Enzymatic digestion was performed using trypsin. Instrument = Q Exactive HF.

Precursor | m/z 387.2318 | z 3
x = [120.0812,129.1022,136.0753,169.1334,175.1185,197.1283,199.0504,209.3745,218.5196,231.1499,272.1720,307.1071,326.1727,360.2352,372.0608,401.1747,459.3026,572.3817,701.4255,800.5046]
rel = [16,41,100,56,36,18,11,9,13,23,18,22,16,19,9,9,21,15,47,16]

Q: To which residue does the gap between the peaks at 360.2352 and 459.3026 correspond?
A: A gap of 99.0674 fits valine (V), residue mass 99.0684.

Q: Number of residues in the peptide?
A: Residues: 10.

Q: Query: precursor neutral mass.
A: The value is 1158.674 Da, the product of (m/z − 1.00728) and 3.

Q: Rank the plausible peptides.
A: VYPVEIVGKR (99%)

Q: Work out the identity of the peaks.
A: 175.1185 (y1); 360.2352 (y3); 459.3026 (y4); 572.3817 (y5); 701.4255 (y6); 800.5046 (y7); 169.1334 (internal-PV-CO); 197.1283 (internal-PV); 326.1727 (internal-PVE); 136.0753 (immonium Y)

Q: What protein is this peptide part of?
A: 40S ribosomal protein S7 (ABL_00708, A0A100I4B0, Aspergillus niger), residues 440 to 449 (shared; other genes: 5).